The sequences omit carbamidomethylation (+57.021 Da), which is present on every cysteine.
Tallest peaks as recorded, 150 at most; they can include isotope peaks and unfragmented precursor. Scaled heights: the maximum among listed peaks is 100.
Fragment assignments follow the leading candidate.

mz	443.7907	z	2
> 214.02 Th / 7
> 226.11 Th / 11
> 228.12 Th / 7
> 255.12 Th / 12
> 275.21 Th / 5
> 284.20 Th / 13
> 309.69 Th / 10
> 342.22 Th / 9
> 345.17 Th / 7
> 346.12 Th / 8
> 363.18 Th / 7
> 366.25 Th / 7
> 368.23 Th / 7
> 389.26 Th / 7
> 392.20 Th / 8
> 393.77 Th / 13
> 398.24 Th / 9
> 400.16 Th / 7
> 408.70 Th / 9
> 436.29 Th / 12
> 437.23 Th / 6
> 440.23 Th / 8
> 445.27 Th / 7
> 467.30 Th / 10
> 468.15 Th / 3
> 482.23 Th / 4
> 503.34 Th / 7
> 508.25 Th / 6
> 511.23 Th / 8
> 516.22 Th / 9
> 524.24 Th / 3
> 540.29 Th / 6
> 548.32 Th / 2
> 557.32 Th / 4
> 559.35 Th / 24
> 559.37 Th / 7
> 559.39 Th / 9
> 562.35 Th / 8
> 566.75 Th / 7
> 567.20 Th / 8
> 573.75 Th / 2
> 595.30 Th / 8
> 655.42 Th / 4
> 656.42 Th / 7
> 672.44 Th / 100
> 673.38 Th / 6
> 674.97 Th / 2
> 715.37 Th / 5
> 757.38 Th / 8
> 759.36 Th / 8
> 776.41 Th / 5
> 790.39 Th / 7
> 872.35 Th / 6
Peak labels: 672.44 y6+ | 559.35 y5+ | 284.20 internal ILG | 398.24 internal LGLN | 389.26 y3+ | 275.21 y2+ | 655.42 y6-NH3+
Assignment: TILGLNKK
Estimated probability: 98%
Next best: none
PTMs: none
Cleavages seen: 4 of 7
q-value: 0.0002
Protein: ABC transporter, ATP-binding protein (BruAb1_1025, Q57DA9)

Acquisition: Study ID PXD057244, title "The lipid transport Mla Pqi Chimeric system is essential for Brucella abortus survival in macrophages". Sample origin: Brucella abortus. The protease used was trypsin. Data were collected on timsTOF Pro.